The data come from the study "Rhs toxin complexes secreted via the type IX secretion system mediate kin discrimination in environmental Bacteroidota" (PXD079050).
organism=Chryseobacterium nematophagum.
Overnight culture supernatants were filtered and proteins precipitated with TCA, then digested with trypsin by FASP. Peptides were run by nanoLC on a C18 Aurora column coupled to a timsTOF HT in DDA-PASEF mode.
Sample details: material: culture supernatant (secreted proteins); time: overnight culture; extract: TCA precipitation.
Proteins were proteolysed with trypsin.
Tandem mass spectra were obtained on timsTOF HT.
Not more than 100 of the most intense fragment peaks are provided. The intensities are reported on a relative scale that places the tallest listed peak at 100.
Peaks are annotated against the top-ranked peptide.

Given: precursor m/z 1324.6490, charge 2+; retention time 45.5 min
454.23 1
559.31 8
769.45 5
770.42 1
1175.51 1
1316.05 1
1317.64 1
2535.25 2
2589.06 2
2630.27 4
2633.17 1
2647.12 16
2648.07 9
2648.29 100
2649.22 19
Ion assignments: {"559.31": "y5", "769.45": "y7", "454.23": "b4", "1175.51": "b10", "2648.29": "p"}
Candidate: NPELSQTQNYGLANYADPIPSVEK (prob. 60%) or none of these (prob. 40%)